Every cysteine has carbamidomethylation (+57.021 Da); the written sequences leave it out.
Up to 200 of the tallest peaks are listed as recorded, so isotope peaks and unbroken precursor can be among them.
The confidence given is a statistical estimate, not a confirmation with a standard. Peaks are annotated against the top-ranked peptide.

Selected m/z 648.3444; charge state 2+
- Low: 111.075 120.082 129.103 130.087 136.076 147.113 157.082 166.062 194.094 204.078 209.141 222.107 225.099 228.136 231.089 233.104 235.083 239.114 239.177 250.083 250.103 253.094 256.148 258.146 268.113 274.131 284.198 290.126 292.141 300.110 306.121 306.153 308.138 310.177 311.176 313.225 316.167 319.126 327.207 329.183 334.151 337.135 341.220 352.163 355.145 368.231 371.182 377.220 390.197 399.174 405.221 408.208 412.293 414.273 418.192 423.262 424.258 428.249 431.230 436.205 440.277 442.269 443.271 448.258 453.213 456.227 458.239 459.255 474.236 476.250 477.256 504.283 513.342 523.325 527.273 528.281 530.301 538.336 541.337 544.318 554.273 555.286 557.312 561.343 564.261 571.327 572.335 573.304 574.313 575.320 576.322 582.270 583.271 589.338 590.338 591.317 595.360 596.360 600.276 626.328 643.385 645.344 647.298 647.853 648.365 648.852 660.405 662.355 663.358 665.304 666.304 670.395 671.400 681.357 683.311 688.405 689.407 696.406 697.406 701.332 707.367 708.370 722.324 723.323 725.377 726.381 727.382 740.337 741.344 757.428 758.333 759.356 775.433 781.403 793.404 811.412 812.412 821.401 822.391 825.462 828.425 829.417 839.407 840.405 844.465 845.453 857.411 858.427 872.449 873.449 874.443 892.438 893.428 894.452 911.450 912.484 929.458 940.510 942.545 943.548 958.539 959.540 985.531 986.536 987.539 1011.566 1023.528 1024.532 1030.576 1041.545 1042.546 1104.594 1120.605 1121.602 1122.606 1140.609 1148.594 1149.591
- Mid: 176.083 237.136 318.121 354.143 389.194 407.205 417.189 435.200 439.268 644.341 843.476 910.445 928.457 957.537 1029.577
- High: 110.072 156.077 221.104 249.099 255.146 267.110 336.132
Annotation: Imm-H 110.072, Imm-H M+1 111.075, Imm-F 120.082, y1 156.077, y1 M+1 157.082, internal-HS 225.099, internal-GVA 228.136, y2-H2O 237.136, a2 239.114, b2-H2O 249.099, b2-H2O M+1 250.103, y2 255.146, y2 M+1 256.148, internal-TGV 258.146, b2 267.110, b2 M+1 268.113, internal-VAI 284.198, internal-TGVA 329.183, b3-H2O 336.132, b3-H2O M+1 337.135, internal-GVAI 341.220, b3 354.143, b3 M+1 355.145, y3 368.231, b4-H2O 435.200, b4-H2O M+1 436.205, y4 439.268, b4 453.213, y5 538.336, b5-H2O 582.270, b5-H2O M+1 583.271, y6 595.360, y6 M+1 596.360, b5 600.276, b6-H2O 683.311, y7 696.406, y7 M+1 697.406, b6 701.332, b7-H2O 740.337, b7-H2O M+1 741.344, y8-H2O 825.462, b8-H2O 839.407, b8-H2O M+1 840.405, y8 843.476, b8 857.411, b9-H2O 910.445, b9-H2O M+1 911.450, b9 928.457, b9 M+1 929.458, y9 942.545, y9 M+1 943.548, y10-H2O 1011.566, b10-H2O 1023.528, b10-H2O M+1 1024.532, y10 1029.577, y10 M+1 1030.576, b10 1041.545, b10 M+1 1042.546, b11 1140.609
Candidate peptides:
* EHSVFTGVAIVH 0.99
Modifications: none
Elemental formula: C59H90N16O17
Precursor mass error: +5.6 ppm
From protein: Probable bifunctional dTTP/UTP pyrophosphatase/methyltransferase protein (ASMTL, O95671)
Protein positions: 118-129
Neutral mass: 1294.674 Da
Order taken from the database: E1-H2

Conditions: Sample species: Homo sapiens. Method used for fragmentation: HCD.